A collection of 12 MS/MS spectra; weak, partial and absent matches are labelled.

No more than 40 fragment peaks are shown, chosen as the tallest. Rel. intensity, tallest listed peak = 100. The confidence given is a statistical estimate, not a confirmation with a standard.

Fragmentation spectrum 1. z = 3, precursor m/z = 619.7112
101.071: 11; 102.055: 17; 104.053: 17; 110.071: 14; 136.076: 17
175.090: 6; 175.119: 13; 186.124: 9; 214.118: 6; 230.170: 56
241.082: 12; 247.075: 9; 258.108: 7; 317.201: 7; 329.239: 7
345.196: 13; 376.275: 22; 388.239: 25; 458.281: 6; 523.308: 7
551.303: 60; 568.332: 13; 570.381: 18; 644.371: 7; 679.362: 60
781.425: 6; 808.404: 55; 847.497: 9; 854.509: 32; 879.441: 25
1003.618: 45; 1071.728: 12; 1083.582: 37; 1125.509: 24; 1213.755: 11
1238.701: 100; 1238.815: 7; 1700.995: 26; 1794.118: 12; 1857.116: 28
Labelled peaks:
175.119: y1
230.170: cleaved tag
644.371: y6
854.509: y8
1003.618: b5
1213.755: b7
1857.116: p
Best match: (tmt)-LSTK(tmt)DPLPTIASR
Est. probability: 90%

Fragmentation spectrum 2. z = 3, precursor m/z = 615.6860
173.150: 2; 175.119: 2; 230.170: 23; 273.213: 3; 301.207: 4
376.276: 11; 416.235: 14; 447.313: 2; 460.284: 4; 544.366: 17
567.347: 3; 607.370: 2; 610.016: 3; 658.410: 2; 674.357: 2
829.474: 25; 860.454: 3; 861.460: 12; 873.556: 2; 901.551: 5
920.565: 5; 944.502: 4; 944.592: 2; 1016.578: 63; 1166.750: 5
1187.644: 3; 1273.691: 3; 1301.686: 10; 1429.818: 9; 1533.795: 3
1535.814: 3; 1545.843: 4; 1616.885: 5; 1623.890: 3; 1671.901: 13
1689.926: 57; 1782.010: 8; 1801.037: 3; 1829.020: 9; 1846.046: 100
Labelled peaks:
230.170: cleaved tag
273.213: a1
301.207: b1
376.276: y1
416.235: b2
447.313: y2
544.366: y3
610.016: p-NH3+++
658.410: y4
829.474: y6
873.556: a5
901.551: b5
944.502: y7
1016.578: b6
1187.644: b8
1273.691: a9
1301.686: b9
1429.818: y10
Best match: (tmt)-ADAGK(tmt)DGNNPAK(tmt)
Est. probability: 99%

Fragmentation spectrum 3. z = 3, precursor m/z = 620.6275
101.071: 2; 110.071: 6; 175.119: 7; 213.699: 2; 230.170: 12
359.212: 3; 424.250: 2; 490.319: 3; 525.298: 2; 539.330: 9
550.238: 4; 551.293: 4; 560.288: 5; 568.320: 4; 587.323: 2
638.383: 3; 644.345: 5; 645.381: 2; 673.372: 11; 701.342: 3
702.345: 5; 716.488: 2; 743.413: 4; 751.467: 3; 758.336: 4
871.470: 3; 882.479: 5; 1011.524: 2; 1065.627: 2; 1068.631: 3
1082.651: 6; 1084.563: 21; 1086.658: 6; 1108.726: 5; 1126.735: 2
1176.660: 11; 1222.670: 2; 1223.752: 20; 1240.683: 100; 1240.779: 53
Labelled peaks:
101.071: Imm-Q
110.071: Imm-H
175.119: y1
230.170: cleaved tag
550.238: y5
587.323: b3
644.345: b4
743.413: b5
758.336: y7
871.470: b6
Best match: (tmt)-LEDGVQAC(cam)HATGC(cam)GR
Est. probability: 90%

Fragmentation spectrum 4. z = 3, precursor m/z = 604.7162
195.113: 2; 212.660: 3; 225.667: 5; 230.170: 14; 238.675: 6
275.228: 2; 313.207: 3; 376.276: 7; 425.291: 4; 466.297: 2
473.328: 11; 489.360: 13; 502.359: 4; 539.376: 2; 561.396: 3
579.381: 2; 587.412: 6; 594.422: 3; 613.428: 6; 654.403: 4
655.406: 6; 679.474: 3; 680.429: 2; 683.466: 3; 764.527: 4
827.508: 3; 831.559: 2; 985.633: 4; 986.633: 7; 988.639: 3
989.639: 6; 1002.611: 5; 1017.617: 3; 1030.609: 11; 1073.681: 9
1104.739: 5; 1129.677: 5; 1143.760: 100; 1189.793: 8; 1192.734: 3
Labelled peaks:
230.170: cleaved tag
376.276: y1
473.328: y2
683.466: y4
1002.611: a5
1030.609: b5
1129.677: b6
Best match: (tmt)-AGK(tmt)WEVPLPK(tmt)
Est. probability: 90%

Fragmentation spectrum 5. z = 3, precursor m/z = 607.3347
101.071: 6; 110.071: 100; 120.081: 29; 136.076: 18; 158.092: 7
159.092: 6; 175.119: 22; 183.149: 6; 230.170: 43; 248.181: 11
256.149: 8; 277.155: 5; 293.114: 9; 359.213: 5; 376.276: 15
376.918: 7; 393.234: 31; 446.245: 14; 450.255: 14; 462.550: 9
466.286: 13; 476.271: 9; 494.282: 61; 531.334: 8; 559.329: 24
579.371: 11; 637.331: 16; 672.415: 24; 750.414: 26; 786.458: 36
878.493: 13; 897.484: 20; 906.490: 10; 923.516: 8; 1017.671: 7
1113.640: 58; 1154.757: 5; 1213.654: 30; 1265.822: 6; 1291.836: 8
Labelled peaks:
110.071: Imm-H
120.081: Imm-F
136.076: Imm-Y
158.092: y1-NH3
175.119: y1
230.170: cleaved tag
277.155: internal LY
293.114: internal YE
359.213: b1
446.245: b2
531.334: a3
559.329: b3
637.331: y5
672.415: b4
750.414: y6
786.458: b5
897.484: y7
906.490: b6-NH3
923.516: b6
Best match: (tmt)-ESLLNHFLYEVAR
Est. probability: 99%

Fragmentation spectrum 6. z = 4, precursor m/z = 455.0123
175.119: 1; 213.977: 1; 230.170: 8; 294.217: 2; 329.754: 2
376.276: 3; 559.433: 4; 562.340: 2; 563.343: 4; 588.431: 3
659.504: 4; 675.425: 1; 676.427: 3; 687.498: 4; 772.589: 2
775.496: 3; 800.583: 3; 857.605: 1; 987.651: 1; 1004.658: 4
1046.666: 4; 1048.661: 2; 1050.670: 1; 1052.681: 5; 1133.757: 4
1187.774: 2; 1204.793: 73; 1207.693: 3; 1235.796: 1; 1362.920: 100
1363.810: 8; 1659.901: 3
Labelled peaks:
175.119: y1
230.170: cleaved tag
Best match: (tmt)-GLREEVEK(tmt)GEGR
Est. probability: 60%

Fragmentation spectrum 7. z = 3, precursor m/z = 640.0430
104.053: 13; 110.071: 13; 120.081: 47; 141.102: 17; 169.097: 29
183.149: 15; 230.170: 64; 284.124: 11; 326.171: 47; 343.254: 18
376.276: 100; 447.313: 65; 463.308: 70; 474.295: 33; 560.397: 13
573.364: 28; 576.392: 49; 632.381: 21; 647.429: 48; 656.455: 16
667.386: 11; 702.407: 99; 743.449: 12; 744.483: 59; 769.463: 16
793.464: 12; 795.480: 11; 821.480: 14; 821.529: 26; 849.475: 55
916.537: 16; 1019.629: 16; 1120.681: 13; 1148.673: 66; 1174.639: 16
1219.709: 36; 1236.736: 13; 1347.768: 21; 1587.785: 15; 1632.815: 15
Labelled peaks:
104.053: Imm-M
120.081: Imm-F
141.102: internal PA-CO
169.097: internal PA
230.170: cleaved tag
284.124: internal DPA
326.171: internal PLD
343.254: b1
376.276: y1
463.308: y2
474.295: b2
573.364: b3
576.392: y3
647.429: y4
702.407: b4
744.483: y5
821.480: a5
849.475: b5
1174.639: b8
Best match: (tmt)-LMVEFPLDPALSK(tmt)
Est. probability: 99%

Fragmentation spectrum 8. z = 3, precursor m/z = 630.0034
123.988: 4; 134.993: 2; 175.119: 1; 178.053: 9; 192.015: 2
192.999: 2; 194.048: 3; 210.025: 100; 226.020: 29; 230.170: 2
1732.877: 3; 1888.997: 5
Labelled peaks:
175.119: y1
230.170: cleaved tag
Best match: (tmt)-YSSGGNFETPSK(tmt)R
Est. probability: 60%

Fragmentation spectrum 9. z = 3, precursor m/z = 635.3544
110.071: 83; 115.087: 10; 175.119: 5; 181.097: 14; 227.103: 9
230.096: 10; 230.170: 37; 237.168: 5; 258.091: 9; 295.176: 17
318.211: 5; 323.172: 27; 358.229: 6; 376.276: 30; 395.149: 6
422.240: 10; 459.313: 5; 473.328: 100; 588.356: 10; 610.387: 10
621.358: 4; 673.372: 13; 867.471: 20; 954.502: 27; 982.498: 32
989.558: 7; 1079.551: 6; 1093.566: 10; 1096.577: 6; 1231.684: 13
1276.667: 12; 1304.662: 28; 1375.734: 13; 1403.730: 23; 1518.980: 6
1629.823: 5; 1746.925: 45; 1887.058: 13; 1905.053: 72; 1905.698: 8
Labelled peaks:
230.170: cleaved tag
358.229: b1
376.276: y1
673.372: b4
989.558: y6
1231.684: y8
Best match: (tmt)-QVTDLEAEREQK(tmt)
Est. probability: 90%

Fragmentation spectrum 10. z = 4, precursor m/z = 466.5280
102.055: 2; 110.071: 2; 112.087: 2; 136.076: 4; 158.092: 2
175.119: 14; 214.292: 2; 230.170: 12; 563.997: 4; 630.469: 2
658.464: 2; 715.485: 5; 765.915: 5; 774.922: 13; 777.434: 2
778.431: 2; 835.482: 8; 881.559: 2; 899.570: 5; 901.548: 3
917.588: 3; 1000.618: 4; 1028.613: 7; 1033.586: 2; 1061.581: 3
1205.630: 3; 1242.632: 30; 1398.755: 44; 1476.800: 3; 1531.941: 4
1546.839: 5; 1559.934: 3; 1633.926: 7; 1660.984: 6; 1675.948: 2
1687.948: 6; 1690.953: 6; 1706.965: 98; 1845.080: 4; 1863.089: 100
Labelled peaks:
102.055: Imm-E
112.087: Imm-R-NH3
158.092: y1-NH3
175.119: y1
230.170: cleaved tag
630.469: a2
658.464: b2
715.485: b3
835.482: y5
881.559: b5-H2O
899.570: b5
1000.618: a6
1028.613: b6
1205.630: y9
1531.941: a9
1559.934: b9
1863.089: p
Best match: (tmt)-AK(tmt)GPSESSK(tmt)ER
Est. probability: 90%

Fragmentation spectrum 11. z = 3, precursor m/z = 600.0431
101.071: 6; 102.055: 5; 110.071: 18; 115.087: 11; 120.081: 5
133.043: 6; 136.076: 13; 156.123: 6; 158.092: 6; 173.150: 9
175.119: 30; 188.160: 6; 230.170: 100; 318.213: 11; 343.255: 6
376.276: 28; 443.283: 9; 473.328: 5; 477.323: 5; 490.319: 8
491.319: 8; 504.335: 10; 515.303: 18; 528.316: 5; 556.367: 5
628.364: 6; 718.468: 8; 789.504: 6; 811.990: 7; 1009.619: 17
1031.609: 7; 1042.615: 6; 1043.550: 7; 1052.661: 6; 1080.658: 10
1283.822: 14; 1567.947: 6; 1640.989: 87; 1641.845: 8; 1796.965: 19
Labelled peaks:
101.071: Imm-Q
110.071: Imm-H
230.170: cleaved tag
343.255: b1
376.276: y1
504.335: y2
515.303: b3
718.468: y4
789.504: y5
1009.619: b5
1052.661: a6
1080.658: b6
1283.822: y7
Best match: (tmt)-LGDK(tmt)HATLQK(tmt)
Est. probability: 99%

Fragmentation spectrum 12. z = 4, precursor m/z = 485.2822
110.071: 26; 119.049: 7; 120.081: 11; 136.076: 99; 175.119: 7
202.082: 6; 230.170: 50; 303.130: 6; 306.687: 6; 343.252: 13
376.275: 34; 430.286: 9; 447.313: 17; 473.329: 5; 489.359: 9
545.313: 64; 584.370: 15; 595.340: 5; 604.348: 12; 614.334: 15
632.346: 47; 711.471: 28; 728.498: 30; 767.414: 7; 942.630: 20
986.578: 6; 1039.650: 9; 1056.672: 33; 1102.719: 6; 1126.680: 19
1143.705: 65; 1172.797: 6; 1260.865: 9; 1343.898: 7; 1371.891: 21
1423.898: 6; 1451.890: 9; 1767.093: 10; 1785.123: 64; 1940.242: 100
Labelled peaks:
136.076: Imm-Y
202.082: internal SN
230.170: cleaved tag
303.130: internal SNT
343.252: b1
376.275: y1
430.286: b2
545.313: b3
604.348: a4
614.334: b4-H2O
632.346: b4
711.471: y4-NH3
728.498: y4
942.630: y6
1039.650: y7-NH3
1056.672: y7
1126.680: y8-NH3
1143.705: y8
Best match: (tmt)-LSDSYSNTLPVRK(tmt)
Est. probability: 99%

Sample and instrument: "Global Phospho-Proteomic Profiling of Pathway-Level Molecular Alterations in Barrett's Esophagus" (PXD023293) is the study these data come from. The sample was sourced from Homo sapiens. Protease used: trypsin. Acquired on Q Exactive HF-X. Peaks come from MaxQuant's processed lists, in which most multiply charged fragments are given as 1+.